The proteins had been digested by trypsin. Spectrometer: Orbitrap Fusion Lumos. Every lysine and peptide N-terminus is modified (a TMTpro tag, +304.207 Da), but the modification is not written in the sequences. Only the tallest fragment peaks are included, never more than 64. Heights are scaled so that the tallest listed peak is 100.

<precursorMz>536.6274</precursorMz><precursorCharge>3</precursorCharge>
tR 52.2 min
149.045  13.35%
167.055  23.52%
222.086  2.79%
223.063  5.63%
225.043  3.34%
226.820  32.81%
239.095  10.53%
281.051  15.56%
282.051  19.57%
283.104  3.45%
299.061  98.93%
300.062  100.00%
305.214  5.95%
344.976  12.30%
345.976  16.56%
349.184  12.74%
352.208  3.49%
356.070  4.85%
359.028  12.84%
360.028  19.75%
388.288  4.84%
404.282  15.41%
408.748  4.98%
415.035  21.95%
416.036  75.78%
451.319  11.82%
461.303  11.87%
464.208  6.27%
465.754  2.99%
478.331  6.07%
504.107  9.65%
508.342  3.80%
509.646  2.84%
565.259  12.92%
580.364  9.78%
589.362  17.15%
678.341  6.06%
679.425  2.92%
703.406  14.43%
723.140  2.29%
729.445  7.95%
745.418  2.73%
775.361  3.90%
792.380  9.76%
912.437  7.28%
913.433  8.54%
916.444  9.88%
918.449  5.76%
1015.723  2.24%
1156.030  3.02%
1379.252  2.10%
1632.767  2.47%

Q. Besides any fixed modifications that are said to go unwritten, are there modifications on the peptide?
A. No reportable modification.

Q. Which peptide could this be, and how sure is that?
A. VGQNLNLTDSSR
Posterior probability: 0.99

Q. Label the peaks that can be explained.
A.
y3 349.184
y4 464.208
y5 565.259
y6 678.341
y7 792.380
b1 404.282
b2 461.303
b3 589.362
b4 703.406
y7-17 775.361
intact tag 305.214

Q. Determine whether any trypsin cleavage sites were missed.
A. No.

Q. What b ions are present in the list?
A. b1, b2, b3 and b4.

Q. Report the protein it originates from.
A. Negative regulator of flagellin synthesis (flgM, Q6MQD5), residues 8 to 19.